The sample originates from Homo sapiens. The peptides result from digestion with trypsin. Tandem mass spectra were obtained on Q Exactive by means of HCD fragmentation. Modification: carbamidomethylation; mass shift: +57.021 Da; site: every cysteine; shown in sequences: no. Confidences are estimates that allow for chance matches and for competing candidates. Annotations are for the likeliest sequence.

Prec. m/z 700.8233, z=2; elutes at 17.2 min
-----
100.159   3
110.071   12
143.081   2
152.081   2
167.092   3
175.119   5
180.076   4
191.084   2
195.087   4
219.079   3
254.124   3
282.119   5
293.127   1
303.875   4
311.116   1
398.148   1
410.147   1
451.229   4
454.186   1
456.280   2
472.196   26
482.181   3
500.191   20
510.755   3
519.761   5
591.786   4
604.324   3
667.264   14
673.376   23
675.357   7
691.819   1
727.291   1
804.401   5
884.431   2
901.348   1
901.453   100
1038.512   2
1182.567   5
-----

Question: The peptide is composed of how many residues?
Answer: The peptide is 13 residues long.

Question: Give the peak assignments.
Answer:
mz,ion
901.45,y8
472.20,a5
500.19,b5
110.07,immonium H
675.36,y6
175.12,y1
1182.57,y11
804.40,y7
519.76,y9 2+
282.12,internal SGH
451.23,y8 2+
591.79,y11 2+
195.09,internal GH
482.18,b5-H2O
510.76,y9-H2O 2+
167.09,internal GH-CO
604.32,y5
219.08,b2
884.43,y8-NH3
191.08,a2
1038.51,y9
143.08,internal AA
691.82,precursor-H2O 2+

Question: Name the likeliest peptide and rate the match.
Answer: SMSGHPEAAQMVR
Estimated probability: 99%

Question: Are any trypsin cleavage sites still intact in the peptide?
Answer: No missed sites.

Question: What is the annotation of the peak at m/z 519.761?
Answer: That peak, m/z 519.761, is y9 2+: the last 9 residues (HPEAAQMVR), charge 2+.